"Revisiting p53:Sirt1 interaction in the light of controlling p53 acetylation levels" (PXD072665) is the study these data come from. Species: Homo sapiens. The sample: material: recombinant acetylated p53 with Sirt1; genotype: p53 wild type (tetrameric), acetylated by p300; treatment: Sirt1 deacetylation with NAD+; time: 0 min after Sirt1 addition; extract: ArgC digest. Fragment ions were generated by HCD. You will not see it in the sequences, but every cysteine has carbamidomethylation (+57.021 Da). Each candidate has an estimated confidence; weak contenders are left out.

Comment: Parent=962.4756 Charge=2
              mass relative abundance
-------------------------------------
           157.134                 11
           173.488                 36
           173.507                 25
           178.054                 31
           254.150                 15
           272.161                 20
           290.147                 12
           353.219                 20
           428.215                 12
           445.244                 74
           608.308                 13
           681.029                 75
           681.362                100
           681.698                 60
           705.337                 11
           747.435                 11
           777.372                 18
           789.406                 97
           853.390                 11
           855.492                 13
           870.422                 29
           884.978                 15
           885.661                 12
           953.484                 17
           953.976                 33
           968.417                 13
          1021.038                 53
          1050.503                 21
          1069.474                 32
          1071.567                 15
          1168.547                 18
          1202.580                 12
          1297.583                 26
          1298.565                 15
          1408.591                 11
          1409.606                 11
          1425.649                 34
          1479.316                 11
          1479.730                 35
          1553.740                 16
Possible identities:
- AISVKQEVTDMNYPSNK (confident)
Chemical formula: C82H134N22O29S; Matched intensity: 45%; Source protein: NAD-dependent protein deacetylase sirtuin-1 (SIRT1, Q96EB6); Organism: Homo sapiens; Neutral mass: 1922.937 Da; Termini: one end was not made by the enzyme; Order taken from the database: A1-I2, M11-N12, P14-K17
Peak annotations: {"y4": 445.244, "y5": 608.308, "y7": 853.390, "y8": 968.417, "y9": 1069.474, "y10": 1168.547, "y11": 1297.583, "y12": 1425.649, "y13": 1553.740, "y13(2+)": 777.372, "y15(2+)": 870.422, "b3": 272.161, "b8": 855.492, "b10": 1071.567, "b13": 1479.730, "y4-17": 428.215, "y6-17": 705.337, "y12-17": 1408.591, "b3-18": 254.150, "b4-18": 353.219, "a2": 157.134, "precursor-18(2+)": 953.484, "precursor-17(2+)": 953.976}